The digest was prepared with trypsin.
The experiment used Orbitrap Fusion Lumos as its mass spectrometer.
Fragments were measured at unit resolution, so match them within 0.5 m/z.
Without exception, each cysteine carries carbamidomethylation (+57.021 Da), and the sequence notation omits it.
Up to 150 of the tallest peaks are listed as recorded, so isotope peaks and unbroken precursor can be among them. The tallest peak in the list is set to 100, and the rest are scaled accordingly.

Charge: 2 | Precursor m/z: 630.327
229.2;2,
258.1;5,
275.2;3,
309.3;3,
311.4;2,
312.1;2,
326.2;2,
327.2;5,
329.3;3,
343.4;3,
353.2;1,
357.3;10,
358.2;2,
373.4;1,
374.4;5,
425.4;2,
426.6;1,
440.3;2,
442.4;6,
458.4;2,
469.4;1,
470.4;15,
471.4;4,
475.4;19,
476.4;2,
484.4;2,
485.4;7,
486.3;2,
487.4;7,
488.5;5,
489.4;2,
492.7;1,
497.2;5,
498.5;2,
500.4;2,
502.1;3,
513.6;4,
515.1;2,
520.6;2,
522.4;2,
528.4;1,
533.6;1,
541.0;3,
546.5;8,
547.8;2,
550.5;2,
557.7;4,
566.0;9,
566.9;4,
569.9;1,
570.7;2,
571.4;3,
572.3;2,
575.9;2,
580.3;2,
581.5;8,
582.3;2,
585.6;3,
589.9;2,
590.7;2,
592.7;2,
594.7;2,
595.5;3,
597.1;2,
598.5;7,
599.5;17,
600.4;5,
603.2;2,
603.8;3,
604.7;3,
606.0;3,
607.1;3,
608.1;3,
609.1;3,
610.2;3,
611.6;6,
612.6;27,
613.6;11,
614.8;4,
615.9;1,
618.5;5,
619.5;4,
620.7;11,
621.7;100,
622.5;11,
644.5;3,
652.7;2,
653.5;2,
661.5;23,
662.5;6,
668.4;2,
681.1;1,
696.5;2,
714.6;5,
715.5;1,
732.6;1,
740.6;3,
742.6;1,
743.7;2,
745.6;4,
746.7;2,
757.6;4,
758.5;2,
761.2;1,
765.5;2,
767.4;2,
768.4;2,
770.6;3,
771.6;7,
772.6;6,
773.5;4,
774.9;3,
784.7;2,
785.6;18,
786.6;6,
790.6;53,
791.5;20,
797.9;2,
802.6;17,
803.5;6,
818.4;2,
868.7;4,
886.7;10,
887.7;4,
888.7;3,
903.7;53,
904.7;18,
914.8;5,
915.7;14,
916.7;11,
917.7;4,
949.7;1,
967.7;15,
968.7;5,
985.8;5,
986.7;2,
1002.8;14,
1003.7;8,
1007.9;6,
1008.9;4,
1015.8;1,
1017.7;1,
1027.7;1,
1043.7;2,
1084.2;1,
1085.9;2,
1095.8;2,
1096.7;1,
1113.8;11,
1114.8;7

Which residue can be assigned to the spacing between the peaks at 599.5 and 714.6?
The residue mass of aspartate (D) is 115.0, which matches the gap of 115.1.

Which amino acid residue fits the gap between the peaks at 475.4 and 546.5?
For a gap of 71.1, the match is alanine (A), with residue mass 71.0.

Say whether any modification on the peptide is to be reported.
The answer is no.

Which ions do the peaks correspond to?
275.2,y2
329.3,a4
357.3,b4
358.2,b4 13C
374.4,y3
442.4,a5
470.4,b5
471.4,b5 13C
475.4,y4
476.4,y4 13C
546.5,y5
581.5,b6-18
582.3,b6-18 13C
599.5,b6
600.4,b6 13C
621.7,prec-18^2
644.5,y6-17
661.5,y6
662.5,y6 13C
714.6,b7
715.5,b7 13C
785.6,b8
786.6,b8 13C
790.6,y7
791.5,y7 13C
886.7,b9
887.7,b9 13C
903.7,y8
904.7,y8 13C
967.7,b10-18
968.7,b10-18 13C
1002.8,y9
1003.7,y9 13C
1113.8,b11

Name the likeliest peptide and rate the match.
1. AGEVLEDATVQK - very high, 99%